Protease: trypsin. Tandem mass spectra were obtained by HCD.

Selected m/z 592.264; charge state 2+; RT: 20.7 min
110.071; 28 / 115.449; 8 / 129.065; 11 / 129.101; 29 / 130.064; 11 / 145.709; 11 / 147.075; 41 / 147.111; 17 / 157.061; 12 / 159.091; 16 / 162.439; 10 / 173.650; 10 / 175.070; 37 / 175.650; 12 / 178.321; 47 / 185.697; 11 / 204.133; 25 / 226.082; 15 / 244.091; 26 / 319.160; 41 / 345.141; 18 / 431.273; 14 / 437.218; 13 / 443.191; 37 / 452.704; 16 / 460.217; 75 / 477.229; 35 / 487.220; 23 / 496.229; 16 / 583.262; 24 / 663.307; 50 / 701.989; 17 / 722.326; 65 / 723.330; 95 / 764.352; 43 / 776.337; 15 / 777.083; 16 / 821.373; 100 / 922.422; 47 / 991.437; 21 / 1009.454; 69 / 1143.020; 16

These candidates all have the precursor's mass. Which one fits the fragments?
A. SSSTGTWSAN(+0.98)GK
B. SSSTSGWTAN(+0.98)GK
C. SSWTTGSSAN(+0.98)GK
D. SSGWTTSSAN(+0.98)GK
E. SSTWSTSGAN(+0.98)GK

Candidate A: SSSTGTWSAN(+0.98)GK. How many b and y ions does each candidate match? 10 for A, 7 for B, 7 for C, 6 for D and 6 for E.

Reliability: 98%
Identified fragments:
147.111  y1
204.133  y2
319.160  y3
477.229  y5
663.307  y6
764.352  y7
821.373  y8
922.422  y9
1009.454  y10
175.070  b2
129.101  y1-18
991.437  y10-18
496.229  y10-18^2
157.061  b2-18
244.091  b3-18
345.141  b4-18
147.075  a2
583.262  p-18^2
159.091  immonium W